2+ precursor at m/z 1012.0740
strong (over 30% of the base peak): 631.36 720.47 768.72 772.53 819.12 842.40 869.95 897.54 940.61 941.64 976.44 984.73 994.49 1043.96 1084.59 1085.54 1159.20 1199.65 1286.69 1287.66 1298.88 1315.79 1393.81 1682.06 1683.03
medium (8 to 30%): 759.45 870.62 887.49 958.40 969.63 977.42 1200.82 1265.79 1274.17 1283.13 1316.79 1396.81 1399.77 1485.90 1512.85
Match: KGGVPVGIGANSVITNAIIDK - 0.90
Elemental formula: C89H155N25O28
Monoisotopic mass: 2022.1473 Da
Error: -6.9 ppm
Matched intensity: 19%
Cleavages seen: 5 of 20
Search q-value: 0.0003
From protein: Glucose-1-phosphate adenylyltransferase (CHLRE_13g567950v5, A0A2K3CZF3)
Residues: 445-465
Residues the ladder does not order: K1-V4, P5-V6, G7-I8, G9-V13, I14-A17, I18-K21
Interpreted peaks: b17-H2O²⁺ = 759.45, b17²⁺ = 768.72, y8-NH3 = 870.62, y8 = 887.49, y9-NH3 = 969.63, y13 = 1315.79, y13+i = 1316.79, y15 = 1485.90, y17 = 1682.06, y17+i = 1683.03

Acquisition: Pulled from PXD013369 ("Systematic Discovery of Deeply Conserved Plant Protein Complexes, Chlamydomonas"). The sample analysed here came from Chlamydomonas reinhardtii. Experimental condition: run type: fraction series; strain: UTEX 2337 (cell wall-less); material: whole cells; extract: nuclear extract (CelLytic PN kit); method: size exclusion fractionation (BioSep-SEC-s4000), Orbitrap Fusion; fraction: 34. Protein digestion was performed with trypsin. The fragment scans are low resolution (about ±0.5 m/z).